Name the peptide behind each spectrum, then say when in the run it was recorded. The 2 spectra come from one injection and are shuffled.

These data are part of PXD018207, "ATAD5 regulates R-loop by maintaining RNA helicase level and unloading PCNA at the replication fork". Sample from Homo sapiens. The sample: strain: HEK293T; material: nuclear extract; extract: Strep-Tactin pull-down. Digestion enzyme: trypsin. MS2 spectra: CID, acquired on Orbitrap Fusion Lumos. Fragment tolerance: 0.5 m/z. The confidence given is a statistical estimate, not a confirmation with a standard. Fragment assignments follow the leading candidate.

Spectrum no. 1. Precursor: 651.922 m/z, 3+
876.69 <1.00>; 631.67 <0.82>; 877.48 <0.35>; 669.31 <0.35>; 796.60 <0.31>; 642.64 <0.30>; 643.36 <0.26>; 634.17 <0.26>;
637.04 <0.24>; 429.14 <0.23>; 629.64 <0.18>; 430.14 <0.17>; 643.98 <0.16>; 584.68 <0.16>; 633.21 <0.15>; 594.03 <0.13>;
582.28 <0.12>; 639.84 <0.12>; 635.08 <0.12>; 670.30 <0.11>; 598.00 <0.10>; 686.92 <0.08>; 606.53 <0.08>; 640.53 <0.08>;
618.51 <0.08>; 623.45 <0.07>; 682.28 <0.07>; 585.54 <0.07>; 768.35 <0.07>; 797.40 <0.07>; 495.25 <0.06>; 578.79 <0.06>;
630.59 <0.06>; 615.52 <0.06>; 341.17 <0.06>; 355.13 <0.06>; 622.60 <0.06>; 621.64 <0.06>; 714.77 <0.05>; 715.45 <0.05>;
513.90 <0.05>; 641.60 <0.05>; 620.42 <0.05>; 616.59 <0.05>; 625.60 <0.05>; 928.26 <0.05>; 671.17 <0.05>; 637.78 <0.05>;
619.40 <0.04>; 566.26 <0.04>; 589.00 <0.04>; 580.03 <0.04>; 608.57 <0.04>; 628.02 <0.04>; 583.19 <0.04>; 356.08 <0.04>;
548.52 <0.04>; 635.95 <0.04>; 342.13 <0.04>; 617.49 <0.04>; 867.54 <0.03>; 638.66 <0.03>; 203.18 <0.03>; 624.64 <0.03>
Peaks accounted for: 495.25 [y3 +C[+57.0215]C[+57.0215]R] | 582.28 [y4 +S] | 669.31 [y5 +S] | 768.35 [y6 +V] | 928.26 [y7 +C[+57.0215]] | 637.04 [y10++ +PSC[+57.0215]] | 714.77 [y11++ +R] | 796.60 [y12++ +Y] | 876.69 [y13++ +C[+57.0215]] | 203.18 [b2 +TT] | 682.28 [b5 +C[+57.0215]YR] | 513.90 [b8++ +PSC[+57.0215]] | 594.03 [b9++ +C[+57.0215]] | 643.36 [b10++ +V] | 686.92 [b11++ +S] | 634.17 [b10-H2O++] | 584.68 [b9-H2O++ or y13+++] | 583.19 [y4 isotope] | 670.30 [y5 isotope]
Leading candidate: TTC[+57.0215]YRPSC[+57.0215]C[+57.0215]VSSC[+57.0215]C[+57.0215]R
Match confidence: fairly confident
Retention time: 19.0 min

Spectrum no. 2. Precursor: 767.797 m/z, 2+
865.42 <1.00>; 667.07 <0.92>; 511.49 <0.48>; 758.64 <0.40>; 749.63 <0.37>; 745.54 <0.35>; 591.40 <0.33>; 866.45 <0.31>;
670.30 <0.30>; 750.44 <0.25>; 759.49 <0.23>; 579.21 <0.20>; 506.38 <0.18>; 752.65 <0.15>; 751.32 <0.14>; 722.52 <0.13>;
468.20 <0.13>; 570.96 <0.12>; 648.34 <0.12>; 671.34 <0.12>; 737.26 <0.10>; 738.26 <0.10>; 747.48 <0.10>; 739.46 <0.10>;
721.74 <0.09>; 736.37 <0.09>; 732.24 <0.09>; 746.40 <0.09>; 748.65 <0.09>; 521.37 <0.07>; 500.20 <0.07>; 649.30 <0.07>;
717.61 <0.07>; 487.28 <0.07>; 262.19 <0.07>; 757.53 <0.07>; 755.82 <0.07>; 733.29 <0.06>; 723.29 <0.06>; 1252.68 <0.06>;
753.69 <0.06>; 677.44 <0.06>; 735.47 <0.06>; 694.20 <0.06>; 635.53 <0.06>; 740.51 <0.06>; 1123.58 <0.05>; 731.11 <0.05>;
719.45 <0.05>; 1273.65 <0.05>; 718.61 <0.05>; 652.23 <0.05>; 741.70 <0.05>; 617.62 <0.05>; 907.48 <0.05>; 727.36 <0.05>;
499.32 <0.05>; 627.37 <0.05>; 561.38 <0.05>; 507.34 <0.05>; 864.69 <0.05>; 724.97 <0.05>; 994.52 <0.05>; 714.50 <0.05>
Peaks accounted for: 262.19 [y2 +SR] | 521.37 [y4 +C[+57.0215]V] | 865.42 [y7 +PSC[+57.0215]] | 511.49 [y8++ +R] | 591.40 [y9++ +C[+57.0215]] | 667.07 [y10++ +C[+47.9847]] | 670.30 [b5] | 652.23 [b5-H2O] | 758.64 [precursor-H2O++] | 671.34 [b5 isotope] | 866.45 [y7 isotope]
Leading candidate: TTC[+47.9847]C[+57.0215]RPSC[+57.0215]C[+57.0215]VSR
Match confidence: fairly confident
Retention time: 16.0 min